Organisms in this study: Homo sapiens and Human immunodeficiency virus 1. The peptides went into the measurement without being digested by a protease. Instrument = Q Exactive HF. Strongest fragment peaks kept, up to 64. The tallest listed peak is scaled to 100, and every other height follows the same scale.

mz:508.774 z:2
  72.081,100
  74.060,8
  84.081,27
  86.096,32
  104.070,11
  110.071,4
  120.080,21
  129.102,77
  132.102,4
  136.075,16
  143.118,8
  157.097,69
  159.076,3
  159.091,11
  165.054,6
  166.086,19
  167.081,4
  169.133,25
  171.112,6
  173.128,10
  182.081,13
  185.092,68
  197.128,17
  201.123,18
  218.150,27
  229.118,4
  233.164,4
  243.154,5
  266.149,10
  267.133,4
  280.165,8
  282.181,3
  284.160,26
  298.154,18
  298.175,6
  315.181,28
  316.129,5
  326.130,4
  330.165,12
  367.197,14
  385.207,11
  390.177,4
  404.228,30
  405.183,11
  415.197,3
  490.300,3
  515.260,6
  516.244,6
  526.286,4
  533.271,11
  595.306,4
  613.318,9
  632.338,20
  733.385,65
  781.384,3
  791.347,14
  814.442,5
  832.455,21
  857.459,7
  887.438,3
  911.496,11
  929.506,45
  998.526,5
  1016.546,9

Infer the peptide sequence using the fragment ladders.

Neutral mass 1015.533 Da (precursor m/z 508.774, 2+).

The y-ion series, read from the C-terminus, with a start of 19.018 (water plus a proton):
y2 218.150: +199.132 = a gap that fits A + K (order open)
y3 404.228: +186.078 = W
y4 533.271: +129.043 = E
y5 632.338: +99.067 = V
y6 733.385: +101.047 = T
y7 832.455: +99.070 = V
y8 929.506: +97.051 = P
Delta (MH+ - last y): 87.03 = S

b series (read from the N-terminus; start 1.007, a proton):
b2 185.092: +184.085 = a gap that fits P + S (order open)
b3 284.160: +99.068 = V
b4 385.207: +101.047 = T
b6 613.318: +228.111 = a gap that fits D + L/I, or E + V, or M + P (order open)
The last b ion falls 385.21 short of MH+ minus water, which corresponds to a gap, left open

These steps get as far as SPVTVEW<gap 199.132>, leaving the gaps open.

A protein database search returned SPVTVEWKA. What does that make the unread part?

KA accounts for the 199.132 gap (calc. 199.132).
Whole peptide: calculated 1015.534 Da, measured 1015.533.

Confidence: 99%
Fragment annotation:
| m/z | ion |
|---|---|
| 218.150 | y2 |
| 404.228 | y3 |
| 533.271 | y4 |
| 632.338 | y5 |
| 733.385 | y6 |
| 367.197 | y6^2 |
| 832.455 | y7 |
| 929.506 | y8 |
| 185.092 | b2 |
| 284.160 | b3 |
| 385.207 | b4 |
| 613.318 | b6 |
| 201.123 | y2-NH3 |
| 515.260 | y4-H2O |
| 516.244 | y4-NH3 |
| 814.442 | y7-H2O |
| 911.496 | y8-H2O |
| 167.081 | b2-H2O |
| 266.149 | b3-H2O |
| 595.306 | b6-H2O |
| 781.384 | b7-H2O |
| 157.097 | a2 |
| 169.133 | int. PV-CO |
| 197.128 | int. PV |
| 229.118 | int. VE |
| 280.165 | int. PVT-H2O |
| 298.175 | int. PVT |
| 315.181 | int. WK |
| 316.129 | int. EW |
| 330.165 | int. TVE |
| 415.197 | int. VEW |
| 526.286 | int. PVTVE |
| 72.081 | imm(V) |
| 74.060 | imm(T) |
| 84.081 | imm(K-NH3) |
| 159.091 | imm(W) |